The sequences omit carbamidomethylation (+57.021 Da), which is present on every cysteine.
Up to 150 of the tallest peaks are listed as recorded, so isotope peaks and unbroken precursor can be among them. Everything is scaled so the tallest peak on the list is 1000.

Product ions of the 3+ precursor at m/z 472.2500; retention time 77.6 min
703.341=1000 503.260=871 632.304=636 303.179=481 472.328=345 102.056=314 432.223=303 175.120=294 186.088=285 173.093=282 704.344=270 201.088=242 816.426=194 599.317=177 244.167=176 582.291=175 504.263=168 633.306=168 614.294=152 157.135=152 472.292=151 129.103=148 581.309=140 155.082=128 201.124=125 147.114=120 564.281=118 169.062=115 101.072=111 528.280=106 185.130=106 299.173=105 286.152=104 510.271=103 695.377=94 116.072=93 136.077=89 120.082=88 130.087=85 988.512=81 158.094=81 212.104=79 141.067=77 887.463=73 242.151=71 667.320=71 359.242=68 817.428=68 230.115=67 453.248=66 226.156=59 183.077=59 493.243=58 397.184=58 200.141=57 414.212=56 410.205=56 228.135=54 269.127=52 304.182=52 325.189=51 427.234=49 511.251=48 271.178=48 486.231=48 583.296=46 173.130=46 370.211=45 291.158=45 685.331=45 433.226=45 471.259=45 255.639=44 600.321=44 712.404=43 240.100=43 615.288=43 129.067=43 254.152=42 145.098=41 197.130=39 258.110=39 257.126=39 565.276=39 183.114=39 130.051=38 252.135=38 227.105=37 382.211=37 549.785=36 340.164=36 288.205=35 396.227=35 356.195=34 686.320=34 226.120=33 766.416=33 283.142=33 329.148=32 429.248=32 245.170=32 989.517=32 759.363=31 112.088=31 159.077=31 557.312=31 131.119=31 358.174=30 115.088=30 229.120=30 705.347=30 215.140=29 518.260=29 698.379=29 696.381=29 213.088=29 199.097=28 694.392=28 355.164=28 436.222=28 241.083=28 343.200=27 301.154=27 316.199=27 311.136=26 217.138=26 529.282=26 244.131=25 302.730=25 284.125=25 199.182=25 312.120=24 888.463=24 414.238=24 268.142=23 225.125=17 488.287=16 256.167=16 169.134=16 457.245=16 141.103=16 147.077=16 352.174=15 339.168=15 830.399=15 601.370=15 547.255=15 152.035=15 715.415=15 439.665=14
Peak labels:
m/z 175.120: y1 +R
m/z 303.179: y2 +Q
m/z 432.223: y3 +E
m/z 503.260: y4 +A
m/z 252.135: y4^2
m/z 632.304: y5 +E
m/z 703.341: y6 +A
m/z 352.174: y6^2
m/z 816.426: y7 +I
m/z 887.463: y8 +A
m/z 988.512: y9 +T
m/z 186.088: b2 +AN
m/z 299.173: b3 +L
m/z 427.234: b4 +Q
m/z 528.280: b5 +T
m/z 599.317: b6 +A
m/z 712.404: b7 +I
m/z 286.152: y2-17
m/z 414.212: y3-18
m/z 486.231: y4-17
m/z 614.294: y5-18
m/z 685.331: y6-18
m/z 686.320: y6-17
m/z 549.785: y10-18^2
m/z 169.062: b2-17
m/z 410.205: b4-17
m/z 510.271: b5-18
m/z 511.251: b5-17
m/z 581.309: b6-18
m/z 582.291: b6-17
m/z 694.392: b7-18
m/z 695.377: b7-17
m/z 766.416: b8-17
m/z 158.094: a2
m/z 271.178: a3
m/z 145.098: int(TA-28)
m/z 155.082: int(TA-18)
m/z 157.135: int(AI-28)
m/z 173.093: int(TA)
m/z 183.077: int(AE-18)
m/z 185.130: int(AI)
m/z 200.141: int(NL-28)
m/z 201.088: int(AE)
m/z 212.104: int(QT-18)
m/z 228.135: int(NL)
m/z 230.115: int(QT)
m/z 240.100: int(EQ-18)
m/z 242.151: int(LQ)
m/z 256.167: int(AIA)
m/z 258.110: int(EQ)
m/z 283.142: int(QTA-18)
m/z 301.154: int(QTA)
m/z 311.136: int(AEQ-18)
m/z 325.189: int(LQT-18)
m/z 329.148: int(AEQ)
m/z 343.200: int(LQT)
m/z 356.195: int(NLQ)
m/z 414.238: int(LQTA)
m/z 457.245: int(NLQT)
m/z 101.072: imm Q
m/z 102.056: imm E
m/z 112.088: imm R-17
m/z 304.182: y2 M+1
m/z 433.226: y3 M+1
m/z 504.263: y4 M+1
m/z 529.282: b5 M+1
m/z 583.296: b6-17 M+1
m/z 600.321: b6 M+1
m/z 633.306: y5 M+1
m/z 696.381: b7-17 M+1
m/z 704.344: y6 M+1
m/z 705.347: y6 M+2
m/z 817.428: y7 M+1
m/z 888.463: y8 M+1
m/z 989.517: y9 M+1
Potential peptides:
#1 ANLQTAIAEAEQR	very strong, 99%
Molecular formula: C58H99N19O22; Error: +4.9 ppm; Explained intensity: 72%; Cleavages seen: 11 of 12; Measured neutral mass: 1413.728 Da

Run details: The sample was taken from Homo sapiens. Conditions of this sample: material: saliva; clinical group: healthy; fraction: 1. Spectra were acquired by HCD fragmentation.